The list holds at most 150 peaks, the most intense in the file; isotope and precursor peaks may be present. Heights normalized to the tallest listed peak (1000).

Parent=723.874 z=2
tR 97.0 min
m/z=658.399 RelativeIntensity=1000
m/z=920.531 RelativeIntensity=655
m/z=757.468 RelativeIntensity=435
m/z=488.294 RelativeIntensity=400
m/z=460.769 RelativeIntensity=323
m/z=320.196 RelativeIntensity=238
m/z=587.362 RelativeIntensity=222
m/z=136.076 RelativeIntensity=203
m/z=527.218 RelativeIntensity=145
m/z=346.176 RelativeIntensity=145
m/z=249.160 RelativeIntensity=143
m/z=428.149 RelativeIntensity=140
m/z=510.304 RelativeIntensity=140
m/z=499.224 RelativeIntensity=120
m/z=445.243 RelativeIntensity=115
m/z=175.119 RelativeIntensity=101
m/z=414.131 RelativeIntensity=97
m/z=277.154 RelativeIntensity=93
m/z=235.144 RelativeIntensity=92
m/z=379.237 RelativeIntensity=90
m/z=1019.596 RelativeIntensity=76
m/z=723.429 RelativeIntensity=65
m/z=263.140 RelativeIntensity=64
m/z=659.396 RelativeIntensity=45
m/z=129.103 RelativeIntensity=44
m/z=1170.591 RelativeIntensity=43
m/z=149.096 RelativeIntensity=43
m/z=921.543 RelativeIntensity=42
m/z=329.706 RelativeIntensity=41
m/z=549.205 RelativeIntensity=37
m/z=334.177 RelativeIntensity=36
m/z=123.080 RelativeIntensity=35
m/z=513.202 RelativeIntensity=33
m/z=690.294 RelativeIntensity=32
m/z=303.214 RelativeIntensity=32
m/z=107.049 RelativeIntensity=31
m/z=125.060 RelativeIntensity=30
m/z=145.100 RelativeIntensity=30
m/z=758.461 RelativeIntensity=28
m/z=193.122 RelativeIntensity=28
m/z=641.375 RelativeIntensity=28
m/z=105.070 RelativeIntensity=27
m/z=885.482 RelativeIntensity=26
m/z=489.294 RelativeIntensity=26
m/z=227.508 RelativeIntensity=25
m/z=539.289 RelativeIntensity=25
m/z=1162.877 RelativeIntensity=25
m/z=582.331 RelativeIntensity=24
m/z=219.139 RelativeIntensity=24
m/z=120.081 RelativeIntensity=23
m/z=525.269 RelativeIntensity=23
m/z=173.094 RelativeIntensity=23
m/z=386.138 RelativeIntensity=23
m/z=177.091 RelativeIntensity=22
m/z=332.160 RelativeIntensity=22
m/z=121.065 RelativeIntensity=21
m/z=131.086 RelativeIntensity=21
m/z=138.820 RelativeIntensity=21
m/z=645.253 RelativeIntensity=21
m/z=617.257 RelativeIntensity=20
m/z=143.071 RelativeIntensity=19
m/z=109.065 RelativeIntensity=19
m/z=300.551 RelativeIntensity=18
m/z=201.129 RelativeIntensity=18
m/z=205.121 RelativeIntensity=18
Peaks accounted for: 175.119: y1 +R, 303.214: y2 +K, 488.294: y4 +GQ, 587.362: y5 +V, 658.399: y6 +A, 329.706: y6 2+, 757.468: y7 +V, 379.237: y7 2+, 920.531: y8 +Y, 460.769: y8 2+, 1019.596: y9 +V, 510.304: y9 2+, 1170.591: y10 +C(+47.98), 277.154: b2 +LY, 428.149: b3 +C(+47.98), 527.218: b4 +V, 641.375: y6-NH3, 249.160: a2, 499.224: a4, 235.144: internal VY-CO, 263.140: internal VY, 334.177: internal YVA, 414.131: internal YC(+47.98)V, 513.202: internal C(+47.98)VYV, 136.076: imm Y, 489.294: y4 13C, 921.543: y8 13C
Sequences that fit:
1. LYC(+47.98)VYVAVGQKR: good, 90%
Formula: C64H103N17O19S; Calculated mass: 1445.7337 Da; Bonds covered: 9 of 11; Species: Saccharomyces cerevisiae; Measured neutral mass: 1445.733 Da; Residues whose order the peaks leave open: L1-Y2, G9-Q10

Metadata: The specimen is from Saccharomyces cerevisiae. Conditions of this sample: material: mitochondria. Proteins were cut into peptides with trypsin. Tandem mass spectra were obtained on Orbitrap Exploris 480.